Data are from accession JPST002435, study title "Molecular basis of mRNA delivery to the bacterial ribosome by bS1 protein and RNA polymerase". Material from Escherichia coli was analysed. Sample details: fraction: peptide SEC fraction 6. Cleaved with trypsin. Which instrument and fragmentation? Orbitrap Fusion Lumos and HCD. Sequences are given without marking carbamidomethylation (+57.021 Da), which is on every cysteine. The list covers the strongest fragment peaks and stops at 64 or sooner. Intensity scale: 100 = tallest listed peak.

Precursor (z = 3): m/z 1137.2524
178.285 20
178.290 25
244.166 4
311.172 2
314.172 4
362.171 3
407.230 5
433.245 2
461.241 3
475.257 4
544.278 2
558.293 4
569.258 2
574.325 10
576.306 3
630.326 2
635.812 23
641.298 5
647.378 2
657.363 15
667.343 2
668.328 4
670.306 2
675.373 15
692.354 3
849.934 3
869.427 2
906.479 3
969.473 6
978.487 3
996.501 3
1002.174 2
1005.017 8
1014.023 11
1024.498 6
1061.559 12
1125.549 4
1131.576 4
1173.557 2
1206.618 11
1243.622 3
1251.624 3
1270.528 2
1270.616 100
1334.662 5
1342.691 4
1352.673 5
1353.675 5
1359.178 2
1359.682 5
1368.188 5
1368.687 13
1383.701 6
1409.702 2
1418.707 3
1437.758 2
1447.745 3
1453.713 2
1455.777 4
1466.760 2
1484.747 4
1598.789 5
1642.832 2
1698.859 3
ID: VDVFLTPENEVVINEINTLPGFTNISM[+15.9949]YPK - 99%
PTMs: oxidation on M27 | Elemental formula: C155H241N35O49S | Explained intensity: 66% | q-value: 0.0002 | Source protein: D-alanine--D-alanine ligase A (ddlA, P0A6J9) | Protein positions: 301-330 | Taxon: Escherichia coli | Measured neutral mass: 3408.735 Da
Peak annotations:
y_2 244.166
b_3 314.172
internal DVF 362.171
y_3 407.230
a_4 433.245
b_4 461.241
internal DVFL 475.257
internal PENEV 569.258
b_5 574.325
internal PGFTNI 630.326
y_11++ 635.812
y_5 641.298
a_6 647.378
b_6-H2O 657.363
internal PENEVV 668.328
b_6 675.373
y_12++ 692.354
y_8 969.473
parent-NH3+++ 1131.576
y_10 1173.557
y_11-CH4SO 1206.618
b_11 1243.622
y_11 1270.616
b_12 1342.691
y_24-H2O++ 1359.178
y_24-NH3++ 1359.682
y_24++ 1368.188
y_24++ M+1 1368.687
y_12 1383.701
y_25-H2O++ 1409.702
y_25++ 1418.707
b_13-H2O 1437.758
b_13 1455.777
y_13 1484.747
y_14 1598.789
b_15 1698.859